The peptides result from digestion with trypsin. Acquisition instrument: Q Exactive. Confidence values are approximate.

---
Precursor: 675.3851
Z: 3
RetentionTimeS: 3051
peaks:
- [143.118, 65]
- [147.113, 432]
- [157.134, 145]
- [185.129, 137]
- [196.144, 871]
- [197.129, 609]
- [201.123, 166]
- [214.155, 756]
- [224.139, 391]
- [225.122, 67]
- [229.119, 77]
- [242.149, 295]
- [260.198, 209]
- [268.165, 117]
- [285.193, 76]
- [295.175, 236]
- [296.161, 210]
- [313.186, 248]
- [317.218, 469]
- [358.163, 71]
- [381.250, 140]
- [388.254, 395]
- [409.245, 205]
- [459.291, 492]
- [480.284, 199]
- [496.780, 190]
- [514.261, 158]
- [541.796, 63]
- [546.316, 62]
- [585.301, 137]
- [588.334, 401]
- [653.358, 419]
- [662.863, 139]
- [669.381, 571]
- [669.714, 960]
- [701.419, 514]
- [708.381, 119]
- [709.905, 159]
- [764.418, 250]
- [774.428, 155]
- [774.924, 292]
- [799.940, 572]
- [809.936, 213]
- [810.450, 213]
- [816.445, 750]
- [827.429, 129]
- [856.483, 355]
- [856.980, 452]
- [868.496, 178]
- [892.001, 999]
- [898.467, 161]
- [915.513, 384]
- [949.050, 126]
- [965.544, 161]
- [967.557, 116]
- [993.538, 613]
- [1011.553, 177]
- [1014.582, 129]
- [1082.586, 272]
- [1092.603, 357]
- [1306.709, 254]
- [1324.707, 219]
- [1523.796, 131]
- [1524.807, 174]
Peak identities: 147.113 -> y1 +K, 260.198 -> y2 +I, 317.218 -> y3 +G, 388.254 -> y4 +A, 459.291 -> y5 +A, 588.334 -> y6 +E, 701.419 -> y7 +L, 816.445 -> y8 +D, 915.513 -> y9 +V, 1014.582 -> y10 +V, 764.418 -> y14(2+), 799.940 -> y15(2+) +A, 856.483 -> y16(2+) +L, 892.001 -> y17(2+) +A, 242.149 -> b2 +QL, 313.186 -> b3 +A, 224.139 -> b2-H2O, 225.122 -> b2-NH3, 295.175 -> b3-H2O, 296.161 -> b3-NH3, 409.245 -> b4-NH3, 480.284 -> b5-NH3, 993.538 -> b9-NH3, 496.780 -> b9-H2O(2+), 1092.603 -> b10-NH3, 546.316 -> b10-H2O(2+), 1306.709 -> b12-NH3, 653.358 -> b12-H2O(2+), 709.905 -> b13-H2O(2+), 774.428 -> b14-H2O(2+), 809.936 -> b15-H2O(2+), 214.155 -> a2, 285.193 -> a3, 669.381 -> p-H2O(3+), 669.714 -> p-NH3(3+), 157.134 -> LA-CO internal, 185.129 -> LA internal, 201.123 -> EV-CO internal, 229.119 -> EV internal, 358.163 -> DLE internal, 514.261 -> IRDE internal, 856.980 -> y16(2+)+i
Leading candidate: QLALAIRDEVVDLEAAGIK
Posterior probability: 99%
Mods: none; Calculated monoisotopic mass: 2023.1314 Da; Cleavages seen: 14 of 18; Residues the ladder does not order: Q1-L2, I6-E9